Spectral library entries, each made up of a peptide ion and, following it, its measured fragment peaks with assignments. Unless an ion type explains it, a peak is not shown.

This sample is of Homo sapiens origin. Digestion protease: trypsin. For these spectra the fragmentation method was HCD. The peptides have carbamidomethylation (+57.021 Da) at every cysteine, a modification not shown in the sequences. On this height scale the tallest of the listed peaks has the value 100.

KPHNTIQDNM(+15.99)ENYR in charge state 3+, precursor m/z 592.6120
110.0722|40 = H immonium
175.1201|37 = y1
209.1299|70 = b2-NH3
216.0994|16 = NT internal
226.1564|100 = b2
235.1204|32 = PH internal
252.1104|75 = HN internal
338.1842|67 = y2
345.2058|26 = b3-H2O
353.1608|20 = HNT internal
435.2025|20 = y3-NH3
452.2275|94 = y3
560.2977|29 = b5-H2O
563.2559|29 = y4-H2O
578.3124|46 = b5
581.2717|97 = y4
664.3075|46 = y5-CH4SO
691.3975|40 = b6
728.3076|35 = y5
778.3486|50 = y6-CH4SO
842.3446|28 = y6
893.3828|55 = y7-CH4SO
957.3826|35 = y7
1021.4391|29 = y8-CH4SO
1068.4153|17 = y8-NH3
1085.4346|20 = y8
Match probability: 99%

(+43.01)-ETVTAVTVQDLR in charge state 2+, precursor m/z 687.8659
145.0606|16 = a1
173.0558|43 = b1
173.1281|20 = TV-CO internal
175.1189|55 = y1
201.1232|18 = TV internal
256.0932|61 = b2-H2O
274.1037|61 = b2
288.2035|75 = y2
345.1771|13 = a3
355.1615|44 = b3-H2O
373.1725|23 = b3
456.2084|51 = b4-H2O
474.2195|14 = b4
527.2458|26 = b5-H2O
531.2869|21 = y4
630.3569|17 = y5
731.4052|76 = y6
830.4734|59 = y7
901.5084|56 = y8
1002.5573|100 = y9
Match probability: 99%

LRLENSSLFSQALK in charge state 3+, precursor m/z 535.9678
120.0803|58 = F immonium
129.1016|13 = y1-H2O
130.0856|11 = y1-NH3
147.1119|16 = y1
216.0968|12 = SQ internal
243.1325|9 = LE internal
253.1645|11 = b2-NH3
260.1957|13 = y2
270.1908|11 = b2
287.1336|23 = SQA internal
331.2322|16 = y3
434.2012|13 = FSQA internal
442.2642|9 = y4-NH3
459.2912|12 = y4
512.3167|23 = b4
546.3217|75 = y5
626.3575|30 = b5
693.3887|100 = y6
695.3838|31 = b6-H2O
713.3890|17 = b6
772.4284|10 = a7
782.4105|49 = b7-H2O
800.4217|34 = b7
806.4728|25 = y7
913.5073|16 = b8
Match probability: 99%